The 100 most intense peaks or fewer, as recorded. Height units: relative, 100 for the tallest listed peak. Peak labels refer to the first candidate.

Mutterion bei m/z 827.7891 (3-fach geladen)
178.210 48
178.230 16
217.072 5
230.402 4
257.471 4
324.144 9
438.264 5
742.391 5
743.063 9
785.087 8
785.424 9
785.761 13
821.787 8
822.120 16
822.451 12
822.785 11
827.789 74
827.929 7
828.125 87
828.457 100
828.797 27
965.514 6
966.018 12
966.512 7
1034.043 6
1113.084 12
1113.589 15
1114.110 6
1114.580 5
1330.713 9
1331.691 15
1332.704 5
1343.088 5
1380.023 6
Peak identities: 438.264 y7++, 965.514 y16++, 1034.043 y17++ +H, 1113.084 y19++ +GT, 742.391 y19+++, 785.087 y20+++ +K, 821.787 precursor-H2O+++, 822.120 precursor-NH3+++, 827.789 precursor+++, 785.424 y20+++ 13C, 785.761 y20+++ 13C2, 822.451 precursor-NH3+++ 13C, 822.785 precursor-NH3+++ 13C2, 828.125 precursor+++ 13C, 828.457 precursor+++ 13C2, 828.797 precursor+++ 13C3, 966.018 y16++ 13C, 966.512 y16++ 13C2, 1113.589 y19++ 13C
Likeliest peptide: KKGTHFNFAIVFTDVKRPGYR
Certainty: 0.60
Measured neutral mass: 2480.345 Da

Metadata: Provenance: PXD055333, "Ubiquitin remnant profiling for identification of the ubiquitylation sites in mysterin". The sample was sourced from Homo sapiens. Sample details: strain: HEK293T; material: cells; genotype: mysterin RING finger and RZ finger mutant (H4014N/H4509A) overexpression; extract: K-ε-GG ubiquitin remnant peptide enrichment. Protease for the digest: trypsin. Spectra were recorded on Orbitrap Fusion Lumos using HCD fragmentation.